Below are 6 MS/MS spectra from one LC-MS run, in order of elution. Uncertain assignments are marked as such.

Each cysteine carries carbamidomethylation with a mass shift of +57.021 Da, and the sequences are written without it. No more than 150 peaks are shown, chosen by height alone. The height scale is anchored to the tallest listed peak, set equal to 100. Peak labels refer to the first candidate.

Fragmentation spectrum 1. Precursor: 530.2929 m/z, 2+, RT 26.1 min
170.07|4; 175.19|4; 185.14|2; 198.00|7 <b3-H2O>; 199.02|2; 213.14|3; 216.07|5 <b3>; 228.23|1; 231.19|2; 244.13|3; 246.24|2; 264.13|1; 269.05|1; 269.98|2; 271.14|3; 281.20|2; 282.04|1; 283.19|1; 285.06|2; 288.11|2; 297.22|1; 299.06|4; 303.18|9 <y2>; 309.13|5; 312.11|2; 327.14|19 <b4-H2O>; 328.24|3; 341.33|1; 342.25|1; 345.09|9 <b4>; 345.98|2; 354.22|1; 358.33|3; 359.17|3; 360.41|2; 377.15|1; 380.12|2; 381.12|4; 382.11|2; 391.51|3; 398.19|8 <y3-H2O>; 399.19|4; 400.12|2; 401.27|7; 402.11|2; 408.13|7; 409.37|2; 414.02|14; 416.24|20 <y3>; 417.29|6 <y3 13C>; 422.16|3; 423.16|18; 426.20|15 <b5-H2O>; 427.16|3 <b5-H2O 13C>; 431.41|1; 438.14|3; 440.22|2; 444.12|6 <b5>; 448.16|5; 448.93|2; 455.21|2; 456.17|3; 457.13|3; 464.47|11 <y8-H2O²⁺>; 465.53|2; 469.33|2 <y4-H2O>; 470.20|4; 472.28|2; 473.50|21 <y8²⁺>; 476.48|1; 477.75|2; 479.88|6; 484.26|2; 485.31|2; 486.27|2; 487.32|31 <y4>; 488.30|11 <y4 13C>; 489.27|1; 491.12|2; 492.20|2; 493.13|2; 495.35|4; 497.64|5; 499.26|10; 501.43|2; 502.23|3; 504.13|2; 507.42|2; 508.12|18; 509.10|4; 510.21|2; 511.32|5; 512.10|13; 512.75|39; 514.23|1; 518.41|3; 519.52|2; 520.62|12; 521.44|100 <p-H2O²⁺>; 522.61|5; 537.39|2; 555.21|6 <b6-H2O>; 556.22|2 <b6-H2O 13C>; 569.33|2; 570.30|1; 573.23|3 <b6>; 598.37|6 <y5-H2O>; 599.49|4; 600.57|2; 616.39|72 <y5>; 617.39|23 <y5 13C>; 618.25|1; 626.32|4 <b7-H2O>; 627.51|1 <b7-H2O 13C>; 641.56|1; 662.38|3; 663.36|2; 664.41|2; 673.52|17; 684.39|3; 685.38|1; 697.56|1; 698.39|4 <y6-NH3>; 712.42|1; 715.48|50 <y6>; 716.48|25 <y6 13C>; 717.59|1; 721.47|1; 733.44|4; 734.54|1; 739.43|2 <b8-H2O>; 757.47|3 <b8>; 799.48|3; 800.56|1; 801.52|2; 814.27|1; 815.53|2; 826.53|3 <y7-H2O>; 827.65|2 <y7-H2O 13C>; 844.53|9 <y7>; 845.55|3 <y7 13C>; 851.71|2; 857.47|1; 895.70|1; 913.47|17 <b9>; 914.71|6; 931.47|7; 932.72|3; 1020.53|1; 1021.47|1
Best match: GGTEVEALRK
Certainty: 99%
Competing matches: n/a
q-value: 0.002
Protein: Small ribosomal subunit protein uS3 (rpsC, A0A7V9Z9Y4)
Species: Thermaerobacillus caldiproteolyticus
Precursor neutral mass: 1058.571 Da
Residues the ladder does not order: none

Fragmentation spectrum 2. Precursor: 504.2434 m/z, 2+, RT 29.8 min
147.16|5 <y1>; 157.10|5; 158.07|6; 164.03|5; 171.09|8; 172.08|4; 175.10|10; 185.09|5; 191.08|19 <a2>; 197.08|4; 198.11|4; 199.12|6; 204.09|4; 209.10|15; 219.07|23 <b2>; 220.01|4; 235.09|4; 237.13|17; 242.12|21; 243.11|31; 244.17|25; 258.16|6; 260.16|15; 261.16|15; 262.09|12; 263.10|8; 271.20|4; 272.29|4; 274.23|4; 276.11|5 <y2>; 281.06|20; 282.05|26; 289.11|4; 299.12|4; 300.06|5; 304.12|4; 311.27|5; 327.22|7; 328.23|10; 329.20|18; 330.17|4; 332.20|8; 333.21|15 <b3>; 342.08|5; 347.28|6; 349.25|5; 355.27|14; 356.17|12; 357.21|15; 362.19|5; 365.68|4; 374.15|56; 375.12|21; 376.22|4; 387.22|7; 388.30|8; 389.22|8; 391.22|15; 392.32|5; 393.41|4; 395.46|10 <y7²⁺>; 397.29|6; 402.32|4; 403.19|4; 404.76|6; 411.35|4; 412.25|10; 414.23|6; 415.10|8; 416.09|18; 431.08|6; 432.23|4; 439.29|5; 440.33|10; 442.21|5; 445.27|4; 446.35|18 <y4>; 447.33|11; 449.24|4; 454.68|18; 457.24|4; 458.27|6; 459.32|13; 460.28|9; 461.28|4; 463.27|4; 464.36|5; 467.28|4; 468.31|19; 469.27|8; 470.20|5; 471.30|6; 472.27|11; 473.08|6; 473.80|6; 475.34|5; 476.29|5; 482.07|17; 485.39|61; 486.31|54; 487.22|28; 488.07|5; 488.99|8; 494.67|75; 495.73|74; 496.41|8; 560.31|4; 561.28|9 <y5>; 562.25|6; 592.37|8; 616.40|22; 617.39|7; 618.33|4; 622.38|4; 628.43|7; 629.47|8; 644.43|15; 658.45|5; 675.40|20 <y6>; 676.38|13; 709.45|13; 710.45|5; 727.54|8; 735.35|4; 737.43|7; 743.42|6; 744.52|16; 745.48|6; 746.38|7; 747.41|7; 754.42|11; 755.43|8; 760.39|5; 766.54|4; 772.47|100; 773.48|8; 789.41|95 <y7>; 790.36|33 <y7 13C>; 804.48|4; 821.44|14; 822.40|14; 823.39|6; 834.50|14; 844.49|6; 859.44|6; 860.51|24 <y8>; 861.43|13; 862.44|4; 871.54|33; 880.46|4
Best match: FANNDGLEK
Certainty: 95%
Competing matches: n/a
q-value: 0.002
Protein: Flagellar hook protein FlgE (HNR31_000757, A0A7V9Z4N1)
Species: Thermaerobacillus caldiproteolyticus
Precursor neutral mass: 1006.472 Da
Residues the ladder does not order: G6-L7

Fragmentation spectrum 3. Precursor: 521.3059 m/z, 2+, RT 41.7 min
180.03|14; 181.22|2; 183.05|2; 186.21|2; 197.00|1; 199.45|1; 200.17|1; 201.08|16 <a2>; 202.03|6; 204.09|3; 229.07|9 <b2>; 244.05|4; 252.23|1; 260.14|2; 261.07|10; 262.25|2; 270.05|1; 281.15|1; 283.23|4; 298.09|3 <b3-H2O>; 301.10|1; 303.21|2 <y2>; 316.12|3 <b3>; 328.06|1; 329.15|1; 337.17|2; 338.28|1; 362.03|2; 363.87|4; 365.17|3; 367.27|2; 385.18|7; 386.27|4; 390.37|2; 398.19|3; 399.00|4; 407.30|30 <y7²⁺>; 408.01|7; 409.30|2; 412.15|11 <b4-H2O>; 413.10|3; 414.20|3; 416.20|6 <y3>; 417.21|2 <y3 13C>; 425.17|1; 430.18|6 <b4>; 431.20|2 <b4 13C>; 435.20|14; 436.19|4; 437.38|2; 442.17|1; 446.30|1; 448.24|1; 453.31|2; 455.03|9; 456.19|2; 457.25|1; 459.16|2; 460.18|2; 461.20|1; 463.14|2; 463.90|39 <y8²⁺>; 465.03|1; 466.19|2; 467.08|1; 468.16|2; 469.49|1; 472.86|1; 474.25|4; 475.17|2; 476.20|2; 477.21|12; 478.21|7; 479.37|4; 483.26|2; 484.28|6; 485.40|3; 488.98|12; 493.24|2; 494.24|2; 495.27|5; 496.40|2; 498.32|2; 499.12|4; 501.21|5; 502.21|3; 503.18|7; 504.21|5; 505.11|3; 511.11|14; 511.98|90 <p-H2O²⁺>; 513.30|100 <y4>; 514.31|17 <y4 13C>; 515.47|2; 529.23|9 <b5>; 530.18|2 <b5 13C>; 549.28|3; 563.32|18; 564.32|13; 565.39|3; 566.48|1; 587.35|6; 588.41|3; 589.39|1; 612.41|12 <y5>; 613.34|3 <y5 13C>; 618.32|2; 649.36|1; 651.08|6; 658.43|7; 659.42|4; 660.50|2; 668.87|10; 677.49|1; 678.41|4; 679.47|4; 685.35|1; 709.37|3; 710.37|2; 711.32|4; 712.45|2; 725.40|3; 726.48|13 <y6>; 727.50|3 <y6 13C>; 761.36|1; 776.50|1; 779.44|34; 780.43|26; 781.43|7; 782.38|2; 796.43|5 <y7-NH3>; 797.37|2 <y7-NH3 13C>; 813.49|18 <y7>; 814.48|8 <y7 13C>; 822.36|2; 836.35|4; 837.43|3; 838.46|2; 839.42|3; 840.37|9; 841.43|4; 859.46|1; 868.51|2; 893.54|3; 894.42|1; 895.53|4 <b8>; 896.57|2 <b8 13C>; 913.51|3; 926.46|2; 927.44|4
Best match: DLSNVPLRK
Certainty: 99%
Competing matches: n/a
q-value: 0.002
Protein: serine-type D-Ala-D-Ala carboxypeptidase (HNR31_003774, A0A7V9ZA98)
Species: Thermaerobacillus caldiproteolyticus
Precursor neutral mass: 1040.597 Da
Residues the ladder does not order: none

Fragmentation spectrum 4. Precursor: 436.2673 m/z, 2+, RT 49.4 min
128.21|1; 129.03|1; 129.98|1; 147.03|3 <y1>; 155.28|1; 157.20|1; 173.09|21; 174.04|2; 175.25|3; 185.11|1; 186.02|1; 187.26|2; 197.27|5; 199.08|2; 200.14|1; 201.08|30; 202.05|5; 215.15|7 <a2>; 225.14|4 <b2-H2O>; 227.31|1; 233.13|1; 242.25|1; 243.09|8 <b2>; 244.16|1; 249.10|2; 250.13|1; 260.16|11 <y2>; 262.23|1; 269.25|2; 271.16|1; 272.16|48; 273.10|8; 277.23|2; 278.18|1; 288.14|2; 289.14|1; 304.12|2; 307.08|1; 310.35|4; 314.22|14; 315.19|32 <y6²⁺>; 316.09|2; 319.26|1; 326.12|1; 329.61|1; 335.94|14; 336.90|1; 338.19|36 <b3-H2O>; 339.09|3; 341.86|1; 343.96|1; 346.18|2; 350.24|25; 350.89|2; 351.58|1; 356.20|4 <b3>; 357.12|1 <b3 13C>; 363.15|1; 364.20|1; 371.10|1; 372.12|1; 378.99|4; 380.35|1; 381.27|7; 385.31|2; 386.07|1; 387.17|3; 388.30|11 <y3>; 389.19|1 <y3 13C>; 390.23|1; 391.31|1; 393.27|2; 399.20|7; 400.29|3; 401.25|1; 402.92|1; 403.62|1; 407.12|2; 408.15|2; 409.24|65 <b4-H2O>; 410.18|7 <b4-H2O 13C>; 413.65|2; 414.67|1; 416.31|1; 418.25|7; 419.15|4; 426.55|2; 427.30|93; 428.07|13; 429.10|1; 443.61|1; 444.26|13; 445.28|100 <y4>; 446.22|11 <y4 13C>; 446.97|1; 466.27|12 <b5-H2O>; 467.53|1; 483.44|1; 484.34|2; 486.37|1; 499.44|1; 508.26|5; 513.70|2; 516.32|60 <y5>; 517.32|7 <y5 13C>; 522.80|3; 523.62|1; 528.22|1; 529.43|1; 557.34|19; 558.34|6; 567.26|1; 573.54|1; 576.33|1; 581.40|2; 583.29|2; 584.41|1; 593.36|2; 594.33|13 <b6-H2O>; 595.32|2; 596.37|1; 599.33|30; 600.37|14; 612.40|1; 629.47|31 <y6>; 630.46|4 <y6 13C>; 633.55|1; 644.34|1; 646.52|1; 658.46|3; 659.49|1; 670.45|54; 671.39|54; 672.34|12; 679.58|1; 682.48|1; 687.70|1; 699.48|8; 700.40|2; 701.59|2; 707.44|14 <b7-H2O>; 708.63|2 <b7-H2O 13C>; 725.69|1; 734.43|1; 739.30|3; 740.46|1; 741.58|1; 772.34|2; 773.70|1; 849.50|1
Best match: EILAGQIK
Certainty: 95%
Competing matches: n/a
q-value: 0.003
Protein: Nitroreductase (HNR31_000991, A0A7W0BX59)
Species: Thermaerobacillus caldiproteolyticus
Precursor neutral mass: 870.520 Da
Residues the ladder does not order: E1-I2

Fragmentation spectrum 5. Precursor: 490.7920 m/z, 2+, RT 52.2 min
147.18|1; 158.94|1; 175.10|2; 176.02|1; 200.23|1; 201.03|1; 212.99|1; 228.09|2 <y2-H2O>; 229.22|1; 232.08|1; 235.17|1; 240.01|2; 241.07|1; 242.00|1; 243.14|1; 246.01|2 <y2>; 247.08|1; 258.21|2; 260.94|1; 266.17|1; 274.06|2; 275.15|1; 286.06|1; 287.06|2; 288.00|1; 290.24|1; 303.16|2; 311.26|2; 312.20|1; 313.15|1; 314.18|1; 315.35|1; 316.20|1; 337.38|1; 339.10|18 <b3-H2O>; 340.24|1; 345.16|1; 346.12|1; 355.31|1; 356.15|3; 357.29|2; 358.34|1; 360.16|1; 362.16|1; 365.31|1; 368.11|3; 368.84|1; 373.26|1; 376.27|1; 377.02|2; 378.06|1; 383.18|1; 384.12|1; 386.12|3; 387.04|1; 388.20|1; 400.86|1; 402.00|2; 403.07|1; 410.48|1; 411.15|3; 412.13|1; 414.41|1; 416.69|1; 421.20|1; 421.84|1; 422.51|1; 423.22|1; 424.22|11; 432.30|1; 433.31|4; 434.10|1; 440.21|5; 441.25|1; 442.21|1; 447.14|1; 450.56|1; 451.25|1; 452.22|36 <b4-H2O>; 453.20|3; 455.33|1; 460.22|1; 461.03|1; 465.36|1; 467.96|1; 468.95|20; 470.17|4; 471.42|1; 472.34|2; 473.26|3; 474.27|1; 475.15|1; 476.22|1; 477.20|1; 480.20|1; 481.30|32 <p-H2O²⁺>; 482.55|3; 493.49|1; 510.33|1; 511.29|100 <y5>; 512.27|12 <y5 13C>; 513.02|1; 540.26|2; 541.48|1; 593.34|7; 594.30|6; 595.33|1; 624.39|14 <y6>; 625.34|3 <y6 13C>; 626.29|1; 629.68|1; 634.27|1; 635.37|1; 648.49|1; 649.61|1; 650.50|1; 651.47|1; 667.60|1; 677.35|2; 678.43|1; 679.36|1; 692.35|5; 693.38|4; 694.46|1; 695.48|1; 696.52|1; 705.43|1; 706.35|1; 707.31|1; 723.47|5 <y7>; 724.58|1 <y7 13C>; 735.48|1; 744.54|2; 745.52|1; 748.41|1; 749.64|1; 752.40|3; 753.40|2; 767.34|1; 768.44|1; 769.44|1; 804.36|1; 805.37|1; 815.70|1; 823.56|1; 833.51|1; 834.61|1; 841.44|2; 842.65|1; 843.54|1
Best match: EQVLPPAVK
Certainty: 65%
Competing matches: none of these 35%
Precursor neutral mass: 979.569 Da

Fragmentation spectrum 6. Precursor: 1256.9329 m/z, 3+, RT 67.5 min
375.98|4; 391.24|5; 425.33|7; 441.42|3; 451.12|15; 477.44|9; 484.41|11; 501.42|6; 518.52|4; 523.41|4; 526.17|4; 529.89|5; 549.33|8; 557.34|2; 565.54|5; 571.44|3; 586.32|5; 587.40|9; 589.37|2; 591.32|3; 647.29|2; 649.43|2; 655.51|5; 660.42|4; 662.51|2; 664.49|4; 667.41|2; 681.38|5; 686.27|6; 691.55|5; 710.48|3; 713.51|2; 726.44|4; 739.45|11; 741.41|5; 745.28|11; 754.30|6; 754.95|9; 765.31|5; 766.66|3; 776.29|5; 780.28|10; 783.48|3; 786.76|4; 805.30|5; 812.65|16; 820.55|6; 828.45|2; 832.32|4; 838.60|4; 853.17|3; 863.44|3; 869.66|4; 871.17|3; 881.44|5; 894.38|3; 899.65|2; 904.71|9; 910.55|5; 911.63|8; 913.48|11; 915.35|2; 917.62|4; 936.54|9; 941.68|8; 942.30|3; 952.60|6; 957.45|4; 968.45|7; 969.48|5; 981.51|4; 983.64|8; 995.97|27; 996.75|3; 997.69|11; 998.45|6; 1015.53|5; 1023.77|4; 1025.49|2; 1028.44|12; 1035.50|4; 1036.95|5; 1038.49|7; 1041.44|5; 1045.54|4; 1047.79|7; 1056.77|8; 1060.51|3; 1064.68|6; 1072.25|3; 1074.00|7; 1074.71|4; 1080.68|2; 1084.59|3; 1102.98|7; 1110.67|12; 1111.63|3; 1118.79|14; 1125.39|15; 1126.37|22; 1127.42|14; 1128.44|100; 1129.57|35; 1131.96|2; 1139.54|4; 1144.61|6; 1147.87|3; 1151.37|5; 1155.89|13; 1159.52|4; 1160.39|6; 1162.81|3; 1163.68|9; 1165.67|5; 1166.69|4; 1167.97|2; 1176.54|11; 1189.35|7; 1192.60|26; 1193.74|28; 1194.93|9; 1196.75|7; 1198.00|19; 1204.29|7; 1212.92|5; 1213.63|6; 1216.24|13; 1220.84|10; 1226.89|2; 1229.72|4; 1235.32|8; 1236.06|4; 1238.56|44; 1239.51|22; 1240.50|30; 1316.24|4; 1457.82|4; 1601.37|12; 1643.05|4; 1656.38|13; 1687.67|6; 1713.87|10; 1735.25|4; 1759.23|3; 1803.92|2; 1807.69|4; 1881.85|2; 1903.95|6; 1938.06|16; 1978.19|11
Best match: no confident match
Precursor neutral mass: 3767.777 Da

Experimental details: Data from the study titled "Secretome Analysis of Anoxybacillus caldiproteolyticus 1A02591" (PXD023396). Material from Thermaerobacillus caldiproteolyticus was analysed. Conditions of this sample: strain: 1A02591; material: culture supernatant (secretome); medium: casein medium (0.3% casein, 0.2% yeast extract, artificial seawater, pH 7.5); time: 12 h growth at 55°C; extract: TCA/acetone precipitated proteins, trypsin digest; genome: JAEILW000000000. Digestion was done with trypsin. Recorded with CID fragmentation (instrument: LTQ Orbitrap Elite). The fragment scans are low resolution (about ±0.5 m/z).